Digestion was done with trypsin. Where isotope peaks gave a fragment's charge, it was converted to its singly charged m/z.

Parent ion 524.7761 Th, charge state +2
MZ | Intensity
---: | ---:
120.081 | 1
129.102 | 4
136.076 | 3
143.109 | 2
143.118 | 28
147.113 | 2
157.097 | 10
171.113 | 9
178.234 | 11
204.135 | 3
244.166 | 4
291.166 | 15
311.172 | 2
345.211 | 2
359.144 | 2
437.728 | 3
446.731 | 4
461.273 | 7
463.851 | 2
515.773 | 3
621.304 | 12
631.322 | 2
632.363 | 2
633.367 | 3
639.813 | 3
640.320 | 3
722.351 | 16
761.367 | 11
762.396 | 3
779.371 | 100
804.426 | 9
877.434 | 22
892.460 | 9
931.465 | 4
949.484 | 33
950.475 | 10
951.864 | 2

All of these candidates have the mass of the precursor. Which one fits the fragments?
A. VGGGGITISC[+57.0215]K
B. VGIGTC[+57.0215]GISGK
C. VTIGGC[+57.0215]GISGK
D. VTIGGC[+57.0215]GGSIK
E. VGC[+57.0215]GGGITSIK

B, namely VGIGTC[+57.0215]GISGK.

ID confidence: high
Interpreted peaks: 129.102 -> a2+, 143.118 -> internal GI-CO, 147.113 -> y1+, 157.097 -> b2+, 171.113 -> internal GI, 204.135 -> y2+, 291.166 -> y3+, 437.728 -> y9-H2O++, 446.731 -> y9++, 461.273 -> y5+, 515.773 -> precursor-H2O++, 621.304 -> y6+, 722.351 -> y7+, 761.367 -> y8-H2O+, 779.371 -> y8+, 892.460 -> y9+, 931.465 -> y10-H2O+, 949.484 -> y10+